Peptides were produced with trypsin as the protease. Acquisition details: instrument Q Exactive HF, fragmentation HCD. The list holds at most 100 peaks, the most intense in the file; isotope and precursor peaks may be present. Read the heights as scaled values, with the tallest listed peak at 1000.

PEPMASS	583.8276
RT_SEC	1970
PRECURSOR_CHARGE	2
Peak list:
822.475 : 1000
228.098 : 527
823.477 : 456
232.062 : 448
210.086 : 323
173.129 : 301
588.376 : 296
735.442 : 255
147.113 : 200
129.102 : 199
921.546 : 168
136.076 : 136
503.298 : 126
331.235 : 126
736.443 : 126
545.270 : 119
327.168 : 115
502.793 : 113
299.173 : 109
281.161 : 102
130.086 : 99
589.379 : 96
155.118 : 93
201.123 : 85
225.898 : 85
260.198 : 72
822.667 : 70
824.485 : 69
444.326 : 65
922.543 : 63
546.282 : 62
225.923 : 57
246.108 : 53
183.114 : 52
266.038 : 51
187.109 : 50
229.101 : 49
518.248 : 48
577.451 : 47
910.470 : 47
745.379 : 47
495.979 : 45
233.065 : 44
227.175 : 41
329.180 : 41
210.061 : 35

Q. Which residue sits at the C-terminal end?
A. K, lysine.

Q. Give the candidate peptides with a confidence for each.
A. GSTVSFGSIAIK (prob. 99%)

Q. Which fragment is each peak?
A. 822.475 = y8; 228.098 = b3-H2O; 823.477 = y8 M+1; 173.129 = int. TV-CO; 588.376 = y6; 735.442 = y7; 147.113 = y1; 129.102 = y1-H2O; 921.546 = y9; 503.298 = y10-H2O^2 M+1; 331.235 = y3; 736.443 = y7 M+1; 327.168 = b4-H2O; 502.793 = y10-H2O^2; 130.086 = y1-NH3; 589.379 = y6 M+1; 201.123 = int. TV; 260.198 = y2; 824.485 = y8 M+2; 922.543 = y9 M+1; 246.108 = b3; 183.114 = int. TV-H2O; 187.109 = int. VS; 229.101 = b3-H2O M+1

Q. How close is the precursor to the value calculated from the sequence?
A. The m/z calculates to 583.8244, so the error is +5.4 ppm.

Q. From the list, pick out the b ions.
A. b3.

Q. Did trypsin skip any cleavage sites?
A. Count: 0.

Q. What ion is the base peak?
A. The annotation at m/z 822.475 is y8, which stands for the last 8 residues (SFGSIAIK), charge 1+.